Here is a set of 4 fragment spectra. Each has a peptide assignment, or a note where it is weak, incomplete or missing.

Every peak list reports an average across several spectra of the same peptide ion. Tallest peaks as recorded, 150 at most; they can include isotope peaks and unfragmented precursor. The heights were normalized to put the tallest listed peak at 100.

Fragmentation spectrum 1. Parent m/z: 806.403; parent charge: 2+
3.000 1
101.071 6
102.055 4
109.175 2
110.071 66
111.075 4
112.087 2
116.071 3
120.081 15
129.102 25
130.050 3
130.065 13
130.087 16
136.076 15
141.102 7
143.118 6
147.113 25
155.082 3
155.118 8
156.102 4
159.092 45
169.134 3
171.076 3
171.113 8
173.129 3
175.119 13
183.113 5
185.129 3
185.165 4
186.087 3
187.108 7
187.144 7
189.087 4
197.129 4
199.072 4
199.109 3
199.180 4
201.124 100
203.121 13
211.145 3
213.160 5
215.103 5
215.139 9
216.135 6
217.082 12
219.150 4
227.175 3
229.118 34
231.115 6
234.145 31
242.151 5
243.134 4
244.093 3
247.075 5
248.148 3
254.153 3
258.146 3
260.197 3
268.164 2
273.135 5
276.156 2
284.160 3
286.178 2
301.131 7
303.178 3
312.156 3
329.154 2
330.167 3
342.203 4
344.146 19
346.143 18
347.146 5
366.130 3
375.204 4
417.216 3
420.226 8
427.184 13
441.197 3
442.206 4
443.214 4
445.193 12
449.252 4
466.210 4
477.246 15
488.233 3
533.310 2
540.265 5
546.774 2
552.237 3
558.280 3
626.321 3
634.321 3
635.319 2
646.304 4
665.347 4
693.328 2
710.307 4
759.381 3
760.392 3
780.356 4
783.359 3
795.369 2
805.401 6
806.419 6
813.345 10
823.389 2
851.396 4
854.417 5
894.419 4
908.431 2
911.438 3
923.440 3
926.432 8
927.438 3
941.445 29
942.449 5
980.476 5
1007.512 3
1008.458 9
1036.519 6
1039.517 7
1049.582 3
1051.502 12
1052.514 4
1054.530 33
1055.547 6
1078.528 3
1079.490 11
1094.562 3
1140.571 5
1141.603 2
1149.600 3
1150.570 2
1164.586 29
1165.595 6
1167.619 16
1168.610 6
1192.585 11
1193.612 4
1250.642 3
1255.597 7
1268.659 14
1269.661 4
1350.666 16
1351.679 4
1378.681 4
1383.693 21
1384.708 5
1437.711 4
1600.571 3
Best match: DIDTLISNNALWSK plus a sodium ion in place of a proton (+21.982 Da), site not determined
Assignment confidence: confident, 99%
Other possibilities: none in contention
Marked peaks:
  147.11 y(1)
  234.15 y(2)
  420.23 y(3)
  533.31 y(4)
  1383.69 y(12)
  229.12 b(2)
  366.13 b(3)
  894.42 b(8)
  1008.46 b(9)
  1079.49 b(10)
  1192.59 b(11)
  1378.68 b(12)
  129.10 y(1)-H2O
  130.09 y(1)-NH3
  216.14 y(2)-H2O
  201.12 a(2)
  980.48 a(9)
  1051.50 a(10)
  1164.59 a(11)
  1350.67 a(12)
  159.09 imm. W
  1052.51 a(10)+i
  1165.60 a(11)+i
  1351.68 a(12)+i
  1384.71 y(12)+i

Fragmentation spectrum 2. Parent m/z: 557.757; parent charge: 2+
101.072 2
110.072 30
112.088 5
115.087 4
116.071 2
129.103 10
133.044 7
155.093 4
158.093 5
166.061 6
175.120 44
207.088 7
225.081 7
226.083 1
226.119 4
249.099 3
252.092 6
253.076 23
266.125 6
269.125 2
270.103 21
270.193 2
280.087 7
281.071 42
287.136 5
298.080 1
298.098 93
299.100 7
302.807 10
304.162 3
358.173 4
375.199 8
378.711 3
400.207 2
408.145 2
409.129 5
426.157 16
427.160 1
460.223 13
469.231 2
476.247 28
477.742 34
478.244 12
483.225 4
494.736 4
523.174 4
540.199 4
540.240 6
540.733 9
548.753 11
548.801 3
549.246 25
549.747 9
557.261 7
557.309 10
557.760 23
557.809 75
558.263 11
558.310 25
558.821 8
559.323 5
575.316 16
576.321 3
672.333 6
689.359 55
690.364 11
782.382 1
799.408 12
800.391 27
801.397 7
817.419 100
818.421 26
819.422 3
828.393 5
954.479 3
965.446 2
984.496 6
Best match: C[+57.0215]HQNVTAER
Assignment confidence: confident, 99%
Other possibilities: none in contention
Marked peaks:
  175.12 y(1)
  304.16 y(2)
  375.20 y(3)
  476.25 y(4)
  575.32 y(5)
  689.36 y(6)
  817.42 y(7)
  954.48 y(8)
  477.74 y(8)(2+)
  298.10 b(2)
  426.16 b(3)
  540.20 b(4)
  158.09 y(1)-NH3
  287.14 y(2)-NH3
  358.17 y(3)-NH3
  672.33 y(6)-NH3
  799.41 y(7)-H2O
  800.39 y(7)-NH3
  400.21 y(7)-H2O(2+)
  469.23 y(8)-NH3(2+)
  280.09 b(2)-H2O
  408.15 b(3)-H2O
  409.13 b(3)-NH3
  523.17 b(4)-NH3
  133.04 a(1)
  270.10 a(2)
  548.75 prec-H2O(2+)
  549.25 prec-NH3(2+)
  557.76 prec(2+)
  266.13 internal HQ
  101.07 imm. Q
  110.07 imm. H
  112.09 imm. R-NH3
  299.10 b(2)+i
  427.16 b(3)+i
  478.24 y(8)(2+)+i
  549.75 prec-NH3(2+)+i
  558.26 prec(2+)+i
  576.32 y(5)+i
  690.36 y(6)+i
  801.40 y(7)-NH3+i
  818.42 y(7)+i
  819.42 y(7)+2i

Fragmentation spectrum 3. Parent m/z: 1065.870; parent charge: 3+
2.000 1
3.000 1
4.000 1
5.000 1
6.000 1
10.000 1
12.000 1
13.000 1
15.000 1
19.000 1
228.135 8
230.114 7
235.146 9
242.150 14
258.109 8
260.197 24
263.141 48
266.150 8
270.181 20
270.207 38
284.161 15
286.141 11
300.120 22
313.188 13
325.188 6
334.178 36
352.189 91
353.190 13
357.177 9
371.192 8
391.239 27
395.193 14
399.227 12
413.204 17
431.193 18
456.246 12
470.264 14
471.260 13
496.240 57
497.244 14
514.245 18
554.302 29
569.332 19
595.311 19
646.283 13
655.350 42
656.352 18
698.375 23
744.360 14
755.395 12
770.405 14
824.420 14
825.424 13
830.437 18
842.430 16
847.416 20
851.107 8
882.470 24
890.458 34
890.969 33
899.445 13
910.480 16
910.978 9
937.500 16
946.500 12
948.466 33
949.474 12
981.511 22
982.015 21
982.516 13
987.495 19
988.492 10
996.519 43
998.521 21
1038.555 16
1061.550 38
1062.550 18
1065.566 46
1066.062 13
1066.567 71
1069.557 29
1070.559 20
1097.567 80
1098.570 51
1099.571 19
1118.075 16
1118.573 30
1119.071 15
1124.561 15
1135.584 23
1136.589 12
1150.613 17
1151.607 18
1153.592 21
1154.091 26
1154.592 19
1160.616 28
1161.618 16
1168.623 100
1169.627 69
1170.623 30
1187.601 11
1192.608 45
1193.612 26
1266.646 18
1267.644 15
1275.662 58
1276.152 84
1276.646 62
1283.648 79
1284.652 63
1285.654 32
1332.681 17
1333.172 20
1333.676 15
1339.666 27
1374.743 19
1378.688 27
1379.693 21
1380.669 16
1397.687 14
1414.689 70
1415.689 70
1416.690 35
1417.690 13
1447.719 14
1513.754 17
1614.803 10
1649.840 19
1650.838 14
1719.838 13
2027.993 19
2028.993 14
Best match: AVVEGLEGSLN[+0.9840]VPVSETVMWTNNITYMLK
Assignment confidence: confident, 99%
Other possibilities: none in contention
Marked peaks:
  260.20 y(2)
  391.24 y(3)
  554.30 y(4)
  655.35 y(5)
  882.47 y(7)
  996.52 y(8)
  1097.57 y(9)
  1283.65 y(10)
  1414.69 y(11)
  1513.75 y(12)
  1614.80 y(13)
  270.18 b(3)
  399.23 b(4)
  456.25 b(5)
  569.33 b(6)
  698.38 b(7)
  755.40 b(8)
  842.43 b(9)
  824.42 b(9)-H2O
  937.50 b(10)-H2O
  1151.61 b(12)-H2O
  266.15 internal PVS-H2O
  284.16 internal PVS
  286.14 internal VEG
  357.18 internal GLEG
  413.20 internal PVSE
  514.25 internal PVSET
  656.35 y(5)+i
  825.42 b(9)-H2O+i
  1098.57 y(9)+i
  1099.57 y(9)+2i
  1284.65 y(10)+i
  1285.65 y(10)+2i
  1415.69 y(11)+i
  1416.69 y(11)+2i
  1417.69 y(11)+3i

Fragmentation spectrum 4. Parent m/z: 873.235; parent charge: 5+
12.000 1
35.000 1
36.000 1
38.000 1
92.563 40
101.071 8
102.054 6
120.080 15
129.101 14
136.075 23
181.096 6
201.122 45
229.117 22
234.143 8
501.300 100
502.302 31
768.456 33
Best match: DLATTFESQGLAPTLENVCSVLAVAQQESNYQADPAVPGLSK
Assignment confidence: tentative, 60%
Other possibilities: none in contention
Marked peaks:
  234.14 y(2)
  501.30 y(5)
  768.46 y(8)
  229.12 b(2)
  129.10 y(1)-H2O
  201.12 a(2)
  101.07 imm. Q
  102.05 imm. E
  120.08 imm. F
  136.08 imm. Y
  502.30 y(5)+i

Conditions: Species sampled: Escherichia coli. For these spectra the fragmentation method was HCD.